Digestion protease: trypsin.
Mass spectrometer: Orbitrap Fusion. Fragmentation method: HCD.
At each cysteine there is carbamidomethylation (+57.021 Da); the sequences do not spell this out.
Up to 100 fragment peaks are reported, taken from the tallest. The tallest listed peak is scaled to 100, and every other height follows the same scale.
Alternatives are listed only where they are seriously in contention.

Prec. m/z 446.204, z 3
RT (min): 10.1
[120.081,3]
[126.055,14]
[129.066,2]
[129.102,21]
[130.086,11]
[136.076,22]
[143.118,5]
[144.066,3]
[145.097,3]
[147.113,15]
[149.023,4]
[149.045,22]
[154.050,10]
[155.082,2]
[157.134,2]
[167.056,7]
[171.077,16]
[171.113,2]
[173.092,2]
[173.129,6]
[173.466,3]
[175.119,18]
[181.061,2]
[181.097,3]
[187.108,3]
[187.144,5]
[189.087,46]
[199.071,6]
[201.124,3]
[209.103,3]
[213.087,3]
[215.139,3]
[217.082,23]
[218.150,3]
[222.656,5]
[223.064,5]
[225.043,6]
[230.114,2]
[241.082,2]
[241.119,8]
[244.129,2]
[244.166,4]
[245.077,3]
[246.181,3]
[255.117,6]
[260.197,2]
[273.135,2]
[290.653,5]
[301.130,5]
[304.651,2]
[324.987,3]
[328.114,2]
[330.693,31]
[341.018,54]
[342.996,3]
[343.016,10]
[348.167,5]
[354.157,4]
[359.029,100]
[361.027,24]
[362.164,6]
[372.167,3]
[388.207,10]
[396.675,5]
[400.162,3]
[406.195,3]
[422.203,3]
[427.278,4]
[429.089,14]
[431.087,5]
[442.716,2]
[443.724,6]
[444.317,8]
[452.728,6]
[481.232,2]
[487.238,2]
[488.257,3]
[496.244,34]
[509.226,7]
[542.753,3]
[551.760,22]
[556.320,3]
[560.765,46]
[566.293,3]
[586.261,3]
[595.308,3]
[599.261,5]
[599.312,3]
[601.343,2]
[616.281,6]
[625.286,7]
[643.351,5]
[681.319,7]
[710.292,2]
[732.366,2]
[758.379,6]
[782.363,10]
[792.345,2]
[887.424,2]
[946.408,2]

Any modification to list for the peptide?
Modifications to report: none.

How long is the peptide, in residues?
Residue count: 11.

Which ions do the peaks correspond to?
175.119 y1
222.656 y3^2+
330.693 y5^2+
388.207 y6^2+
452.728 y7^2+
496.244 y8^2+
560.765 y9^2+
625.286 y10^2+
217.082 b2
427.278 y3-NH3
556.320 y4-NH3
643.351 y5-NH3
758.379 y6-NH3
887.424 y7-NH3
443.724 y7-H2O^2+
487.238 y8-H2O^2+
551.760 y9-H2O^2+
616.281 y10-H2O^2+
199.071 b2-H2O
328.114 b3-H2O
189.087 a2

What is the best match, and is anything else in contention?
SEESEDSELRR
P(correct): 0.99

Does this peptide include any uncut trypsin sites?
The peptide has 1, after R10.

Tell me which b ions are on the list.
b2.

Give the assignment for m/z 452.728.
m/z 452.728 is identified as y7^2+, representing the last 7 residues (EDSELRR), charge 2+.

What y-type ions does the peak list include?
y1, y3, y5, y6, y7, y8, y9 and y10.